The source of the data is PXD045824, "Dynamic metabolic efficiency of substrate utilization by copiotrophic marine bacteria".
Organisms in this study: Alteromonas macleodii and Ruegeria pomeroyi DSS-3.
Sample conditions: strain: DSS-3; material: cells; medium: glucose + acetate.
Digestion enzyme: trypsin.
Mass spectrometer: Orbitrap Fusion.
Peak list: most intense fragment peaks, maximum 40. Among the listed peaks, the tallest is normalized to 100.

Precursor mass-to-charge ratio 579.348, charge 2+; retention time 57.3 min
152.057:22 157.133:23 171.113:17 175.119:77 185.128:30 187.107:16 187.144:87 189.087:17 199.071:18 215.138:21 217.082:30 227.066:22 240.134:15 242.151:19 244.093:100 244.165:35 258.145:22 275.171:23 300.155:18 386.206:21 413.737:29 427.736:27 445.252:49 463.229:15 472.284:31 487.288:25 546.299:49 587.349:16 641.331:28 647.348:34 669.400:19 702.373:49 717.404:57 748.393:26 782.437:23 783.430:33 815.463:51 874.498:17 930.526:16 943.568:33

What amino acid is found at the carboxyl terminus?
K, that is, lysine.

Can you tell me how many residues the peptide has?
10 residues.

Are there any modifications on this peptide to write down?
Modifications to report: none.

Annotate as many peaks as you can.
275.171 = y2+ +QK, 587.349 = y5+ +ALQ, 702.373 = y6+ +D, 815.463 = y7+ +I, 943.568 = y8+ +K, 472.284 = y8++, 215.138 = b2+ +TL, 258.145 = y2-NH3+, 386.206 = y3-NH3+, 187.144 = a2+, 300.155 = internal IDA

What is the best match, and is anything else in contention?
TLKIDALQQK (prob. 0.99)

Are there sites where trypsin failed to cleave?
1, C-terminal to K3.

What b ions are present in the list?
b2.

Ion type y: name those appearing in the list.
y2, y5, y6, y7 and y8.

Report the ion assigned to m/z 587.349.
The ion observed at m/z 587.349 is y5+. It represents the last 5 residues (ALQQK), charge 1+.